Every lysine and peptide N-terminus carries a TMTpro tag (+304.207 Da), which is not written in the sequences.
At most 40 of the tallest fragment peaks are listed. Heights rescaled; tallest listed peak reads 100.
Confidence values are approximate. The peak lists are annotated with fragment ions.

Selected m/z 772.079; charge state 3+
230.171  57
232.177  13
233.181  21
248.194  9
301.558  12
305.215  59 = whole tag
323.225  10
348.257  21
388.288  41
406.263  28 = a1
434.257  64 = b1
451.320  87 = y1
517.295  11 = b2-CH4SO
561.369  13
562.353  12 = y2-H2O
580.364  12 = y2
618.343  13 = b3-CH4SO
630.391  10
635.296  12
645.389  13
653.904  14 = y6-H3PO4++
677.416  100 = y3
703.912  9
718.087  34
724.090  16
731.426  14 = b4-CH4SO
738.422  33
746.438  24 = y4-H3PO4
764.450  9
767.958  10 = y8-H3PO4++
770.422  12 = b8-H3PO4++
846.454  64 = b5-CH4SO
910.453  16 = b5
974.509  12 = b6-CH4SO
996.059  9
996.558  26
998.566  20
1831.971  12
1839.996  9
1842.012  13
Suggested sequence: EM[Oxidation]TLDQKS[Phospho]PEK [very high, 99%]
PTMs: oxidation on M2 and phosphorylation on S8
Molecular formula: C78[13C]21H168N17[15N]6O34PS
Explained intensity: 57%
Cleavages seen: 5 of 10
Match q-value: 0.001
Protein: Microtubule-associated protein 1A (Map1a, Q9QYR6)
Taxon: Mus musculus
Measured neutral mass: 2313.215 Da

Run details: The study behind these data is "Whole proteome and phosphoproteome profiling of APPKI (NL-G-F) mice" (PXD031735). The material is from Mus musculus. Brains lysed, digested, labeled with 16 TMT tags and pooled; basic pH RP fractionation, 95% phosphopeptide enrichment and 5% whole proteome; nano-LC 2.5 h (proteome) or 4 h (phospho) gradient on Q Exactive HF. Recorded for this sample: material: brain. Enzymatic digestion was performed using trypsin. Acquisition details: instrument Q Exactive HF, fragmentation HCD.